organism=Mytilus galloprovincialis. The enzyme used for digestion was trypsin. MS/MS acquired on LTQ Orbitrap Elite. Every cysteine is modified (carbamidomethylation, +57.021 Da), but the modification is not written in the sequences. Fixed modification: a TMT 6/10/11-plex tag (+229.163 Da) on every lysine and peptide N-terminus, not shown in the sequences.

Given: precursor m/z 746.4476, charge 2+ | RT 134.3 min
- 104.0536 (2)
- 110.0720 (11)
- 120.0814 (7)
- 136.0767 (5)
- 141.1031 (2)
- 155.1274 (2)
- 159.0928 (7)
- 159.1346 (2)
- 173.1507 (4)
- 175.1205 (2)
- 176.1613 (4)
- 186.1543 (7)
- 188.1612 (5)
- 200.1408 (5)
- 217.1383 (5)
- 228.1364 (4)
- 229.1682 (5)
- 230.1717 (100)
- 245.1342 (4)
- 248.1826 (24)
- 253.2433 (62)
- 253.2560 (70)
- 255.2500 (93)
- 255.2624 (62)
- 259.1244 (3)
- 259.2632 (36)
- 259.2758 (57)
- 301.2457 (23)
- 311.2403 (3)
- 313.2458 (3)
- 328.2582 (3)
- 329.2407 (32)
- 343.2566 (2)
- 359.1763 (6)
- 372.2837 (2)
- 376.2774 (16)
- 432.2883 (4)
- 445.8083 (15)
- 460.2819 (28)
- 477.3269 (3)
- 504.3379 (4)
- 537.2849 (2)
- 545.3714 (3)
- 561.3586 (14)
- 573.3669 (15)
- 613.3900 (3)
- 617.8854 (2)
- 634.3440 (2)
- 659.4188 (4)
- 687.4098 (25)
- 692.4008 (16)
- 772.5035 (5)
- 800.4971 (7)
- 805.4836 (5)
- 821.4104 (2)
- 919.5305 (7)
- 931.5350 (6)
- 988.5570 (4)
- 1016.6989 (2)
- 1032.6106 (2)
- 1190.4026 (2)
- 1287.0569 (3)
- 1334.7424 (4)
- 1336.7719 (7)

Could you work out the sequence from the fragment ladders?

The precursor at m/z 746.4476 with charge 2+ has a neutral mass of 1490.881 Da.

In the y series, reading runs from the C-terminus and begins at water plus a proton (19.018):
y1 376.2774: +357.2596 = K(+229.16)
y2 504.3379: +128.0605 = Q
y3 561.3586: +57.0207 = G
y4 692.4008: +131.0422 = M
y5 805.4836: +113.0828 = L/I
y6 919.5305: +114.0469 = N
y7 1032.6106: +113.0801 = L/I
Subtracting the last y ion from MH+: 459.28 = a gap that could be M + V, after taking off the terminal +229.16

Reading the b ions from the N-terminus, with a proton (1.007) as the start:
b1 329.2407: +328.2334 = V with the terminal +229.16
b2 460.2819: +131.0412 = M
b3 573.3669: +113.0850 = L/I
b4 687.4098: +114.0429 = N
b5 800.4971: +113.0873 = L/I
b6 931.5350: +131.0379 = M
b7 988.5570: +57.0220 = G
The last b ion falls 485.32 short of MH+ minus water, which corresponds to a gap that could be K(+229.16) + Q

VMINIMGQK matches; calculated mass 1490.872 Da. The mass differences alone cannot distinguish L from I.

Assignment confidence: confident, 99%
What each peak is:
- imm M, 104.0536
- cleaved tag, 230.1717
- a1, 301.2457
- b1, 329.2407
- internal MIN, 359.1763
- y1, 376.2774
- a2, 432.2883
- b2, 460.2819
- y2, 504.3379
- a3, 545.3714
- y3, 561.3586
- b3, 573.3669
- a4, 659.4188
- b4, 687.4098
- y4, 692.4008
- a5, 772.5035
- b5, 800.4971
- y5, 805.4836
- y6, 919.5305
- b6, 931.5350
- b7, 988.5570
- y7, 1032.6106